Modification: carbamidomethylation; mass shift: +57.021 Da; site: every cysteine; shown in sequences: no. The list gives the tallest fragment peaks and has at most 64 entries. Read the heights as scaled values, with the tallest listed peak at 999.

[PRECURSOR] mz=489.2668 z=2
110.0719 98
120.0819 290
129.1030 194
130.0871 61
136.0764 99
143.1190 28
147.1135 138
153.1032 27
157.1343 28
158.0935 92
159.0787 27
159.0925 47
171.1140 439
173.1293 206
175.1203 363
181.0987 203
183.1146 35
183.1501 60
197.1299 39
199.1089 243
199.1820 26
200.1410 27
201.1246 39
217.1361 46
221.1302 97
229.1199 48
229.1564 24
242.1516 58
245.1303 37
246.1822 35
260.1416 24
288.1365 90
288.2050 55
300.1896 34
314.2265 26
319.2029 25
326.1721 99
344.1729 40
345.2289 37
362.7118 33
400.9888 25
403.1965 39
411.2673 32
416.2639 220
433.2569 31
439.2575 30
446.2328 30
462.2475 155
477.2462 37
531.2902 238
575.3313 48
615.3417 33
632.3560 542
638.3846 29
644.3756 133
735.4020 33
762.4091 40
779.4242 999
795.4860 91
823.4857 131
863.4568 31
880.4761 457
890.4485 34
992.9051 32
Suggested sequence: PTFGITWR - 99%
Modified residues: none
Elemental formula: C47H68N12O11
Calculated monoisotopic mass: 976.5131 Da
Intensity explained: 58%
Source protein: Nucleosome-remodeling factor subunit BPTF (BPTF, Q12830)
Protein's organism: Homo sapiens
Stretches of unproven order: T6-W7
Fragment assignments: immonium F (120.08) | y1-NH3 (158.09) | immonium W (159.09) | a2 (171.11) | y1 (175.12) | b2-H2O (181.10) | b2 (199.11) | int TW-CO (260.14) | int TW (288.14) | y2-NH3 (344.17) | b4 (403.20) | y3 (462.25) | y4 (575.33) | y5 (632.36) | y6-NH3 (762.41) | y6 (779.42) | y7-NH3 (863.46) | y7 (880.48)

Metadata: The sample was sourced from Homo sapiens. Cleaved with trypsin. Frag. method: HCD.